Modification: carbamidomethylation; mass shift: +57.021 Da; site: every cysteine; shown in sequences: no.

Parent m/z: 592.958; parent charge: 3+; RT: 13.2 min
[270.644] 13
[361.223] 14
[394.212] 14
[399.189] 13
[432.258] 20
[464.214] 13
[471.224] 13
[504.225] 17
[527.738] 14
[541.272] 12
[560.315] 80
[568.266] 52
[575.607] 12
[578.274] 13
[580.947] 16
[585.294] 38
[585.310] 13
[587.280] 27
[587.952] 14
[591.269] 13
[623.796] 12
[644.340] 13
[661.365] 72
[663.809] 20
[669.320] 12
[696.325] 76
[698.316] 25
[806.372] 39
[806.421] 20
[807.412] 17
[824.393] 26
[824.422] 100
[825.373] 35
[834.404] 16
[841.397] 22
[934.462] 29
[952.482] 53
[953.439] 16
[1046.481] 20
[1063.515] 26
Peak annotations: 361.223 y3, 432.258 y4, 560.315 y5, 661.365 y6, 824.422 y7, 952.482 y8, 825.373 b7, 953.439 b8, 644.340 y6-NH3, 806.421 y7-H2O, 807.412 y7-NH3, 934.462 y8-H2O, 1063.515 y9-NH3, 696.325 y12-NH3²⁺, 587.280 precursor-NH3³⁺, 464.214 YTQA internal
Best hit: [Gln->pyro-Glu]-QKEEAQQQYTQAVSR
ID confidence: very likely
Modified residues: cyclisation to pyroglutamate on the N-terminus
Formula: C74H117N23O28
Theoretical neutral mass: 1775.8438 Da
Bond coverage: 6 of 14
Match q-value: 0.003

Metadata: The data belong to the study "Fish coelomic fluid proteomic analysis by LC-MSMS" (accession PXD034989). Cleaved with trypsin. Analysis was carried out on timsTOF Pro.